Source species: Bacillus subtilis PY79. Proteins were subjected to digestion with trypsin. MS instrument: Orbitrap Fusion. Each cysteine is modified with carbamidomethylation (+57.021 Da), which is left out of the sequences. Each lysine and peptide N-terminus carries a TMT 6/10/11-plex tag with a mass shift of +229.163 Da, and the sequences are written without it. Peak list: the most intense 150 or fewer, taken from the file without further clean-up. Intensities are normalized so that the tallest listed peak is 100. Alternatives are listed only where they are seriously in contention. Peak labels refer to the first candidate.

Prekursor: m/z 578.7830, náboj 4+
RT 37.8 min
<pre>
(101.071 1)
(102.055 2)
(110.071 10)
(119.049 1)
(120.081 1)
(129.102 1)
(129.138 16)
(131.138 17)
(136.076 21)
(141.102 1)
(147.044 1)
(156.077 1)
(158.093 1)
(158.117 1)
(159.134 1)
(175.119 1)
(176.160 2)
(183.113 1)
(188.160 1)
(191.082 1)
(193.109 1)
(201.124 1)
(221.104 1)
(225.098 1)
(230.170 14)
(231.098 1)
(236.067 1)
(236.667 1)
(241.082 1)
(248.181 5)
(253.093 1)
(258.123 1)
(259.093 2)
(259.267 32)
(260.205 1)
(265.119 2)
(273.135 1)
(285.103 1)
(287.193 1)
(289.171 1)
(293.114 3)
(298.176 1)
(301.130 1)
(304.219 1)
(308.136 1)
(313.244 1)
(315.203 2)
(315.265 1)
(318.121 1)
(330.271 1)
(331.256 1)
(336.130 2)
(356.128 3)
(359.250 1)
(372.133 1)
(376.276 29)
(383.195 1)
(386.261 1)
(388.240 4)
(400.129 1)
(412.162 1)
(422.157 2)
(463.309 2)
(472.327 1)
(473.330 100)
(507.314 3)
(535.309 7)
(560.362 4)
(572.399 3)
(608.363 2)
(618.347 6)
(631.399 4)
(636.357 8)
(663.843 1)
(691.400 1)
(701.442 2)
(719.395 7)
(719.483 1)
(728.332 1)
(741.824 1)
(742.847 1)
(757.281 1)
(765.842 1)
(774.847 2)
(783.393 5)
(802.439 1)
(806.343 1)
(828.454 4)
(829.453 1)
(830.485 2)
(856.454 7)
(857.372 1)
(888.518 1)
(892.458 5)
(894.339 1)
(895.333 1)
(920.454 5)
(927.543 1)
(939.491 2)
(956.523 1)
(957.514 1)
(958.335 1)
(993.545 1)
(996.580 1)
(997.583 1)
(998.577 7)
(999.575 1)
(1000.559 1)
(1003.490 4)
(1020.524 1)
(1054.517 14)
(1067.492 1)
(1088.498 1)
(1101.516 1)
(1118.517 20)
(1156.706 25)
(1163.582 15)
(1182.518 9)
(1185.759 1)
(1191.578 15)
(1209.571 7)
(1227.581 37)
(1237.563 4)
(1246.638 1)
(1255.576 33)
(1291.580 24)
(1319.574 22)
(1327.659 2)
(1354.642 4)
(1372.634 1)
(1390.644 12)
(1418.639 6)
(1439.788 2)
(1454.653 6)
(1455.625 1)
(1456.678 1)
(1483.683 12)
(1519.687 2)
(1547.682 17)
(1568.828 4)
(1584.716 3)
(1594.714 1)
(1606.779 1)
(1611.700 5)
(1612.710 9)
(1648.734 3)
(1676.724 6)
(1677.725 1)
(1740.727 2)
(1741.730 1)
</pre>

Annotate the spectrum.
  376.276 y1 +K
  473.330 y2 +P
  572.399 y3 +V
  701.442 y4 +E
  830.485 y5 +E
  993.545 y6 +Y
  287.193 b1 +G
  388.240 b2 +T
  535.309 b3 +F
  636.357 b4 +T
  783.393 b5 +M(ox)
  920.454 b6 +H
  1067.492 b7 +M(ox)
  1182.518 b8 +D
  1319.574 b9 +H
  741.824 b10^2 +Y
  806.343 b11^2 +E
  1740.727 b12 +E
  359.250 y1-NH3
  618.347 b4-H2O
  719.395 b5-CH4SO
  856.454 b6-CH4SO
  1003.490 b7-CH4SO
  1118.517 b8-CH4SO
  1255.576 b9-CH4SO
  1418.639 b10-CH4SO
  1547.682 b11-CH4SO
  1676.724 b12-CH4SO
  507.314 a3
  608.363 a4
  892.458 a6
  1291.580 a9
  400.129 HM(ox)D internal
  422.157 YEE internal
  102.055 imm(E)
  110.071 imm(H)
  120.081 imm(F)
  136.076 imm(Y)
  230.170 cleaved tag
  129.138 reporter ion
  131.138 reporter ion
  1677.725 b12-CH4SO+i
  1741.730 b12+i

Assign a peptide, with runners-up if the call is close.
#1 GTFTM(ox)HM(ox)DHYEEVPK, very strong

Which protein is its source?
Elongation factor G (fusA, P80868), residues 665 to 679.

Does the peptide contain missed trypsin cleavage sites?
None were missed.

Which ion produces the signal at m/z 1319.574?
m/z 1319.574 is b9: the first 9 residues (GTFTMHMDH), charge 1+.

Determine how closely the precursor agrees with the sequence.
Error +0.4 ppm vs. calculated m/z 578.7827.